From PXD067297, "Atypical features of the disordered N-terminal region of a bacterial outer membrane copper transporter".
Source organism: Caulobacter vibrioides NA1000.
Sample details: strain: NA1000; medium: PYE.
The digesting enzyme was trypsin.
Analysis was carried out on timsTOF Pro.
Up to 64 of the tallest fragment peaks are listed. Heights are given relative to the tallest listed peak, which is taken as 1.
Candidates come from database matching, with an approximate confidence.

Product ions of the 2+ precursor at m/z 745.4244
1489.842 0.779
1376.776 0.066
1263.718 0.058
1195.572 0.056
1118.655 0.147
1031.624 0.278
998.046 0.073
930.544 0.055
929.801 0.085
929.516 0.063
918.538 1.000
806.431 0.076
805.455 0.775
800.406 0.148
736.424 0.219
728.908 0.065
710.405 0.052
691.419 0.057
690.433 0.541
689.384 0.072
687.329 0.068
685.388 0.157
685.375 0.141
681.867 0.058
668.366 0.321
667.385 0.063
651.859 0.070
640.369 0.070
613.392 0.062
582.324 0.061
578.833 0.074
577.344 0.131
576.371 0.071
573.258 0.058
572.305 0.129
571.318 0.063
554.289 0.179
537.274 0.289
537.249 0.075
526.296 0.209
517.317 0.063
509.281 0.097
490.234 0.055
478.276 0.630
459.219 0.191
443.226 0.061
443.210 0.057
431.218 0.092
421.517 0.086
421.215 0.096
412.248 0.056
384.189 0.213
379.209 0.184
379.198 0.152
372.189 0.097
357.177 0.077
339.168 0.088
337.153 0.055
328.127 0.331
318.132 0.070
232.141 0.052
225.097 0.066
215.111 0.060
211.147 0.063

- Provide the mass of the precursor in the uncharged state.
  The neutral mass is 1488.834 Da, from (m/z − 1.00728) × 2.

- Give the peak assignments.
  y2 +GR = 232.141, y3 +F = 379.209, y4 +V = 478.276, y5 +V = 577.344, y6 +L = 690.433, y7 +D = 805.455, y8 +I = 918.538, y9 +L = 1031.624, y10 +S = 1118.655, b4 = 372.189, b5 +S = 459.219, b6 +L = 572.305, b7 +I = 685.388, b8 +D = 800.406, y2-NH3 = 215.111, y12-NH3^2 = 651.859, b6-H2O = 554.289, b7-NH3 = 668.366, prec-H2O^2 = 736.424, prec = 1489.842

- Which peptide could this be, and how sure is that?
  - LGSNSLIDLVVFGR: 99%

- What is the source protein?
  Succinate dehydrogenase flavoprotein subunit (CCNA_03642, A0A0H3CCQ9), residues 401 to 414.

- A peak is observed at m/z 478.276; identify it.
  At m/z 478.276: y4, corresponding to the last 4 residues (VFGR), charge 1+.

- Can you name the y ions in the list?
  y2, y3, y4, y5, y6, y7, y8, y9 and y10.

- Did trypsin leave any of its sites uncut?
  Zero.